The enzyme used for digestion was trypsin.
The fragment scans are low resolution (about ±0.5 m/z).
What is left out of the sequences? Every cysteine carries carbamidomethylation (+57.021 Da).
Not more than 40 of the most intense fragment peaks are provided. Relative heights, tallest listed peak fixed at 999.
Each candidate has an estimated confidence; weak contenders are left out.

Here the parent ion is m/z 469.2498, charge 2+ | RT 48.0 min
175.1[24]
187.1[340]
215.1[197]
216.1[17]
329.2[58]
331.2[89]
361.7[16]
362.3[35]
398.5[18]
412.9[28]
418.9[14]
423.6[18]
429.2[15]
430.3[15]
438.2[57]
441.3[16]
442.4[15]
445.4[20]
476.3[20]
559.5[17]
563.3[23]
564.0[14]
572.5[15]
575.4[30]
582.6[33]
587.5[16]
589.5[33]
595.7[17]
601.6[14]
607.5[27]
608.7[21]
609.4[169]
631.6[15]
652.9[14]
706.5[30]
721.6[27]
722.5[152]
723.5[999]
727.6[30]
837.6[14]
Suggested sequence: TINFMGVR
Reliability: firm, 99%
Mods: none | Calculated mass: 936.4851 Da | Share of listed intensity explained: 74% | Bond coverage: 4 of 7 | Neutral mass: 936.485 Da | Residues whose order the peaks leave open: T1-I2, F4-M5, G6-V7
Interpreted peaks: 175.1 is y1 | 187.1 is a2 | 215.1 is b2 | 329.2 is b3 | 331.2 is y3 | 362.3 is y6 2+ | 589.5 is b5-H2O | 607.5 is b5 | 609.4 is y5 | 706.5 is y6-NH3 | 723.5 is y6